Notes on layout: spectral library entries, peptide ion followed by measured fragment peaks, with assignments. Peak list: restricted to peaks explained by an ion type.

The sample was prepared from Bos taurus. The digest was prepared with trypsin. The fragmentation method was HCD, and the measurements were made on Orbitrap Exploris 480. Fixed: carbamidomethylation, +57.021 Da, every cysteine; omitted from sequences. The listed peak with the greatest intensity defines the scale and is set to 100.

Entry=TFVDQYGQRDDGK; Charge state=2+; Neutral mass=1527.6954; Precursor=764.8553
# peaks
<1325.5726, 13.87> b11
<1280.5864, 33.18> y11
<1263.5631, 5.62> y11-NH3
<1210.5439, 5.58> b10
<1181.5182, 52.49> y10
<1164.5005, 6.90> y10-NH3
<1163.5109, 4.77> y10-H2O
<1066.4911, 27.64> y9
<1049.4679, 13.35> y9-NH3
<1048.4767, 5.65> y9-H2O
<938.4323, 31.91> y8
<921.4133, 4.42> b8-H2O
<775.3691, 35.38> y7
<758.3460, 5.67> y7-NH3
<757.3631, 2.94> y7-H2O
<756.3458, 5.11> prec-NH3^2
<755.8519, 4.73> prec-H2O^2
<718.3529, 4.18> y6
<714.3323, 6.04> y12^2
<640.7968, 15.89> y11^2
<631.7964, 2.91> y11-H2O^2
<591.2635, 12.41> y10^2
<590.2932, 3.23> y5
<533.7489, 8.03> y9^2
<525.2354, 10.88> y9-NH3^2
<524.7463, 2.57> y9-H2O^2
<463.2196, 4.69> b4
<434.1908, 2.76> y4
<348.1918, 7.42> b3
<343.1610, 6.65> VDQ internal
<319.1610, 8.05> y3
<249.1232, 66.21> b2
<244.0924, 8.07> DQ internal
<221.1282, 100.00> a2
<215.1035, 3.06> VD internal
<204.1341, 22.33> y2
<187.1082, 3.82> y2-NH3
<186.1245, 3.87> y2-H2O
<186.0883, 2.97> GQ internal
<147.1126, 8.70> y1
<136.0760, 3.81> Imm-Y
<130.0867, 4.47> y1-NH3
<129.1021, 21.61> y1-H2O
<120.0807, 11.68> Imm-F
ID confidence: high, 99%

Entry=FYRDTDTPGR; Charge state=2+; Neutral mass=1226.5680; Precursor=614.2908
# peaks
<1063.4785, 8.86> y9-NH3
<1053.4620, 9.46> b9
<1025.4702, 4.77> a9
<900.4116, 20.36> y8-NH3
<899.3887, 21.08> b7
<881.3792, 7.60> b7-H2O
<871.3917, 3.27> a7
<798.3408, 100.00> b6
<781.3183, 3.62> b6-NH3
<780.3265, 1.88> b6-H2O
<761.3417, 21.80> y7
<744.3220, 2.61> y7-NH3
<743.3298, 3.66> y7-H2O
<683.3134, 2.42> b5
<655.3182, 1.29> a5
<646.3148, 14.92> y6
<605.7808, 12.47> prec-NH3^2
<605.2845, 11.95> prec-H2O^2
<582.2665, 12.79> b4
<565.2376, 2.98> b4-NH3
<545.2684, 3.83> y5
<540.7545, 4.36> y9^2
<532.2430, 4.48> y9-NH3^2
<528.2406, 1.33> y5-NH3
<467.2401, 6.32> b3
<459.2242, 4.29> y8^2
<450.7113, 3.70> y8-NH3^2
<450.2107, 3.30> b3-NH3
<439.2431, 1.57> a3
<430.2401, 84.03> y4
<413.2131, 3.40> y4-NH3
<412.2292, 3.44> y4-H2O
<399.6732, 1.17> b6^2
<329.1927, 14.72> y3
<312.1662, 22.15> y3-NH3
<311.1386, 5.11> b2
<283.1436, 24.03> a2
<232.1402, 1.51> y2
<215.1136, 3.31> y2-NH3
<199.1073, 1.31> TP internal
<175.1187, 29.29> y1
<158.0923, 8.40> y1-NH3
<157.1083, 2.36> y1-H2O
<155.0813, 3.26> PG internal
<136.0755, 24.03> Imm-Y
<120.0806, 32.92> Imm-F
<112.0867, 8.62> Imm-R-NH3
ID confidence: high, 99%

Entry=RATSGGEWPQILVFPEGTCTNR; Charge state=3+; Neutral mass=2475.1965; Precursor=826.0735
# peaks
<1395.7365, 9.05> b13
<1367.7490, 5.58> a13
<1296.6722, 10.17> b12
<1293.6348, 16.98> y11
<1183.5962, 19.53> b11
<1180.5374, 33.91> y10
<1155.5919, 9.53> a11
<1081.4738, 63.62> y9
<1070.5023, 44.90> b10
<934.4046, 100.00> y8
<917.3841, 7.21> y8-NH3
<845.3894, 82.96> b8
<837.3553, 11.25> y7
<817.3995, 9.50> a8
<767.8868, 5.56> y13^2
<708.3102, 17.77> y6
<659.3117, 33.50> b7
<649.3415, 9.68> b12^2 13C
<648.8394, 7.34> b12^2
<592.2966, 31.54> b11^2
<541.2410, 10.76> y9^2
<535.7542, 31.81> b10^2
<471.7253, 12.13> b9^2
<467.7051, 24.60> y8^2
<339.2027, 11.99> PQI internal
<284.1241, 4.69> PEG internal
<247.1438, 5.14> VF internal
<245.1287, 8.13> FP internal
<242.1501, 4.61> QI internal
<227.1027, 9.65> PE internal
<226.1184, 40.23> PQ internal
<217.1332, 7.54> FP-CO internal
<213.1596, 7.37> LV internal
<189.0876, 5.20> TS internal
<175.1191, 17.02> y1
<159.0913, 23.06> Imm-W
<133.0433, 8.50> Imm-C(cam)
<120.0807, 35.16> Imm-F
ID confidence: high, 99%

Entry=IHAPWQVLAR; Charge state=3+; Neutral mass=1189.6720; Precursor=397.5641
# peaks
<733.3778, 8.78> b6
<605.3202, 9.92> b5
<586.3666, 17.65> y5
<577.3239, 8.34> a5
<569.3396, 41.44> y5-NH3
<458.3084, 100.00> y4
<412.1973, 7.36> PWQ internal
<359.2397, 92.49> y3
<355.1760, 5.24> APW internal
<342.2134, 5.86> y3-NH3
<322.1877, 68.88> b3
<304.1778, 4.73> b3-H2O
<303.1662, 21.25> b5^2
<251.1504, 49.57> b2
<246.1563, 31.98> y2
<229.1296, 20.23> y2-NH3
<223.1551, 6.89> a2
<180.1234, 4.09> y3^2
<175.1188, 65.44> y1
<159.0916, 58.13> Imm-W
<158.0922, 17.28> y1-NH3
<112.0870, 5.74> Imm-R-NH3
<110.0712, 38.27> Imm-H
ID confidence: high, 99%

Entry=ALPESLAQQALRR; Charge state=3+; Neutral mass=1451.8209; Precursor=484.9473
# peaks
<1154.6245, 1.99> y10-NH3
<1042.6124, 1.35> y9
<1025.5852, 4.13> y9-NH3
<938.5534, 1.67> y8-NH3
<842.4963, 2.44> y7
<825.4695, 6.14> y7-NH3
<771.4584, 1.08> y6
<754.4352, 4.59> y6-NH3
<643.4001, 1.45> y5
<634.8569, 100.00> y11^2
<626.3480, 5.75> y11-NH3^2
<625.8535, 2.79> y11-H2O^2
<586.3306, 68.46> y10^2
<577.3258, 9.72> y10-H2O^2
<521.8091, 78.27> y9^2
<515.3412, 1.19> y4
<513.2969, 2.17> y9-NH3^2
<512.8044, 1.54> y9-H2O^2
<498.3137, 2.84> y4-NH3
<498.2571, 1.40> b5
<480.2441, 1.02> b5-H2O
<478.2935, 7.35> y8^2
<427.2767, 1.41> y3-NH3
<427.2161, 1.39> LPES internal
<423.5735, 35.03> y11^3
<421.7513, 6.70> y7^2
<386.2340, 1.73> y6^2
<314.1937, 1.10> y2-NH3
<314.1345, 5.38> PES internal
<296.1234, 1.49> PES-H2O internal
<227.1025, 13.39> PE internal
<201.1233, 2.70> SL internal
<199.1076, 20.61> PE-CO internal
<185.1283, 10.08> b2
<175.1188, 13.42> y1
<173.1284, 3.83> SL-CO internal
<157.1334, 44.73> a2
<112.0868, 2.73> Imm-R-NH3
ID confidence: high, 99%